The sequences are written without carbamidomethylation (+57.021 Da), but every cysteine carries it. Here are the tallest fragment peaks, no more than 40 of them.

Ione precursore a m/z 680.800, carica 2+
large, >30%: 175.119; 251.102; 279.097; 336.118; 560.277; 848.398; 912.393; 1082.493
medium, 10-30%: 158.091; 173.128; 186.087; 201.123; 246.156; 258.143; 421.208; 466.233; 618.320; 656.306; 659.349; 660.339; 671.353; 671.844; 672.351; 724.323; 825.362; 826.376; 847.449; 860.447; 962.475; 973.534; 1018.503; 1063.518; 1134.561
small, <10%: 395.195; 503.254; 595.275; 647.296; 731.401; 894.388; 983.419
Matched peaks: int. IS-CO = 173.128; int. IS = 201.123; a2 = 251.102; int. GIS = 258.143; b2 = 279.097; b3 = 336.118; y3 = 395.195; int. YGIS = 421.208; y4 = 466.233; y5 = 595.275; y6 = 724.323; y7 = 825.362; y8-CH4SO = 848.398; y8-H2O = 894.388; y8 = 912.393; y10-CH4SO = 1018.503; y10 = 1082.493
Hits:
1) DYGISTEEAM(ox)TK, probability 99%
Bonds covered: 8 of 11
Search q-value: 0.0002

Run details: This sample is of Nicotiana benthamiana origin. Experimental condition: material: leaf; treatment: biotin labelling; time: 30 min; extract: streptavidin enrichment of biotinylated proteins. Peptides were generated by digestion with trypsin. Instrument = Q Exactive; fragmentation = HCD.